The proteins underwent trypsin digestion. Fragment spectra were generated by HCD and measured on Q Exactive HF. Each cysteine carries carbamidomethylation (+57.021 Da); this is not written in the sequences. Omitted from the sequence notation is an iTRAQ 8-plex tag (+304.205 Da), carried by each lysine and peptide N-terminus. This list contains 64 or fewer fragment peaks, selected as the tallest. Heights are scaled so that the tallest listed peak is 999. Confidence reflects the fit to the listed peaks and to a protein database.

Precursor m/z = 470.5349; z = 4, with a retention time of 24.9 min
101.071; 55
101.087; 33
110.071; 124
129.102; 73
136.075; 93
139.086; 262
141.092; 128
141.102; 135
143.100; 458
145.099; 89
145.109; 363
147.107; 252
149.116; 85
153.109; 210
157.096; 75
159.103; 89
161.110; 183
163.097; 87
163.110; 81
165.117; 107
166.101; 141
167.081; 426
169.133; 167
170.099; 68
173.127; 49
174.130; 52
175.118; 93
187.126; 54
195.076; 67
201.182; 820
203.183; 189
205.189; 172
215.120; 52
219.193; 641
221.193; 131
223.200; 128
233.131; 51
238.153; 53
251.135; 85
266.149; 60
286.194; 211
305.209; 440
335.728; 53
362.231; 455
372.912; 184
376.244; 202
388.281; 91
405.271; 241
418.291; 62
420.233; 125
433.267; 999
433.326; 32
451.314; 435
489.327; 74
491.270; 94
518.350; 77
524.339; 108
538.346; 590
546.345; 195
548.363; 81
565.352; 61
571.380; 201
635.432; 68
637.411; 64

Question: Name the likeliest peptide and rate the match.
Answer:
#1 GALKS(+79.97)PVSK	secure, 99%

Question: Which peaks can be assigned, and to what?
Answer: 305.209 is tag ion; 362.231 is b1; 405.271 is a2; 433.267 is b2; 451.314 is y1; 518.350 is a3; 524.339 is b5-H3PO4++; 538.346 is y2; 546.345 is b3; 637.411 is y3

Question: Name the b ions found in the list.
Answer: b1, b2 and b3.